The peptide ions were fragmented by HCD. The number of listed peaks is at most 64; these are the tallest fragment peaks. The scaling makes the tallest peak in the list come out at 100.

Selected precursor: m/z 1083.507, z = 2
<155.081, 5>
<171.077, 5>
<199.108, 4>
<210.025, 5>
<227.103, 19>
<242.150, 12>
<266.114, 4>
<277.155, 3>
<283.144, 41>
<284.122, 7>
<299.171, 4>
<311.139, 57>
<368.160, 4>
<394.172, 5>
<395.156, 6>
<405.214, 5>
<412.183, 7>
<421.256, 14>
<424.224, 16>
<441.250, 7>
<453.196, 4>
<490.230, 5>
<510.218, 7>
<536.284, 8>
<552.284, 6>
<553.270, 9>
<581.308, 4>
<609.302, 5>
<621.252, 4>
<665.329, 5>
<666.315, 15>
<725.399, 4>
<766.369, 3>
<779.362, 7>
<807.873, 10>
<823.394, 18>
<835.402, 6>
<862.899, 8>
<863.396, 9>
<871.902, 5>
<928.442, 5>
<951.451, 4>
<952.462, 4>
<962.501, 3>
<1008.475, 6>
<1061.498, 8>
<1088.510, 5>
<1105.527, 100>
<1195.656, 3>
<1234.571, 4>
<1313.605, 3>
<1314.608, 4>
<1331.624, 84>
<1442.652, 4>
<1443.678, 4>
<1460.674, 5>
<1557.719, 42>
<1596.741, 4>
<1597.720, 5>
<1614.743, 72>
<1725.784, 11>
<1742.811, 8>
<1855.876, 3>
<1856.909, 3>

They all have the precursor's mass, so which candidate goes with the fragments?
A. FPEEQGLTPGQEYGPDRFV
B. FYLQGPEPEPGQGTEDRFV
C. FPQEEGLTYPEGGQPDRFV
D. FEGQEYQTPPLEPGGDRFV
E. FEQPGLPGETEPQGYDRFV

Candidate B, FYLQGPEPEPGQGTEDRFV. Matched ions (b and y): 4 for A, 27 for B, 3 for C, 3 for D and 3 for E.

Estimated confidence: 0.99
Peak assignments:
- 155.081: int GP
- 199.108: int PE-CO
- 227.103: int PE
- 242.150: int LQ
- 266.114: int GPE-H2O
- 277.155: int YL
- 283.144: a_2
- 284.122: int GPE
- 299.171: int LQG
- 311.139: b_2
- 405.214: int YLQ
- 412.183: int QGPE
- 421.256: y_3
- 424.224: b_3
- 453.196: int PEPE
- 536.284: y_4
- 552.284: b_4
- 553.270: y_10++
- 581.308: a_5
- 609.302: b_5
- 665.329: y_5
- 666.315: y_12++
- 766.369: y_6
- 779.362: y_14++
- 807.873: y_15++
- 823.394: y_7
- 835.402: b_7
- 862.899: y_16-H2O++
- 863.396: y_16-NH3++
- 871.902: y_16++
- 928.442: y_17++
- 951.451: y_8
- 952.462: y_8 M+1
- 1008.475: y_9
- 1061.498: b_9
- 1088.510: y_10-NH3
- 1105.527: y_10
- 1234.571: y_11
- 1313.605: y_12-H2O
- 1314.608: y_12-NH3
- 1331.624: y_12
- 1442.652: y_13-H2O
- 1460.674: y_13
- 1557.719: y_14
- 1596.741: y_15-H2O
- 1597.720: y_15-NH3
- 1614.743: y_15
- 1725.784: y_16-NH3
- 1742.811: y_16
- 1855.876: y_17